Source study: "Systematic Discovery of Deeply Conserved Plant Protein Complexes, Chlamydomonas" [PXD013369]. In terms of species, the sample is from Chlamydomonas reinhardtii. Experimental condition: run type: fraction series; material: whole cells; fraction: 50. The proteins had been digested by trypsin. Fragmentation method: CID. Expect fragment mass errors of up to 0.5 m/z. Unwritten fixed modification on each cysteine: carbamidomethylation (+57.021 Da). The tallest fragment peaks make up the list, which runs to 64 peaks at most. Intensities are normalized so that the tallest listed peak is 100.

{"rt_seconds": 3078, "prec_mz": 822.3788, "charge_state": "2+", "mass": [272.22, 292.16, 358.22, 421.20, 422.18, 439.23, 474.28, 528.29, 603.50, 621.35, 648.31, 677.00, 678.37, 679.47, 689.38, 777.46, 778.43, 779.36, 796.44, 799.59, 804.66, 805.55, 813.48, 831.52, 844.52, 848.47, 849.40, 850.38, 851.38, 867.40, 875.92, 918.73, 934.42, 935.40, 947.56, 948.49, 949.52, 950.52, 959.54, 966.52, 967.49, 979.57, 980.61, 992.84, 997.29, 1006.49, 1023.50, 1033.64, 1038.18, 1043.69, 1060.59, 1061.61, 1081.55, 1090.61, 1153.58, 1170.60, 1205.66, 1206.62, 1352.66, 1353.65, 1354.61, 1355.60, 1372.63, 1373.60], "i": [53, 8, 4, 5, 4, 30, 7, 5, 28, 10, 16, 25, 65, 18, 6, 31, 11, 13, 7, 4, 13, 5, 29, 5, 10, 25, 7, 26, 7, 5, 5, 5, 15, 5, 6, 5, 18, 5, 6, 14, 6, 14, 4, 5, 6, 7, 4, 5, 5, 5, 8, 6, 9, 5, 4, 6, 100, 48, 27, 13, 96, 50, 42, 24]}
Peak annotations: y2 = 272.22, y4 = 474.28, y5 = 621.35, y6 = 678.37, y7 = 777.46, y8 = 848.47, y9 = 979.57, y11 = 1205.66, y11++ = 603.50, y12 = 1352.66, y12++ = 677.00, b2 = 292.16, b3 = 439.23, b6 = 796.44, b7 = 867.40, b8 = 966.52, b9 = 1023.50, b10 = 1170.60, b12 = 1372.63, y8-NH3 = 831.52, y10-H2O = 1090.61, b3-H2O = 421.20, b5-NH3 = 648.31, b6-NH3 = 779.36, b7-NH3 = 850.38, b8-NH3 = 949.52, b9-NH3 = 1006.49, b10-NH3 = 1153.58, b12-H2O = 1354.61, prec-H2O++ = 813.48, y6 isotope = 679.47, b7-NH3 isotope = 851.38, b8-NH3 isotope = 950.52, b8 isotope = 967.49, y9 isotope = 980.61, y11 isotope = 1206.62, y12 isotope = 1353.65, b12-H2O isotope = 1355.60, b12 isotope = 1373.60
Putative peptide: QYFPEMAVGFSDPR, confident, 99%
Theoretical neutral mass: 1642.7450 Da
Error: -1.2 ppm
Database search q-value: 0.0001
Protein match: spermidine synthase (CHLRE_12g558450v5, A8JGX0)
Observed mass: 1642.743 Da
Order not fixed by the main ion series: Q1-Y2, P4-E5, S11-D12, P13-R14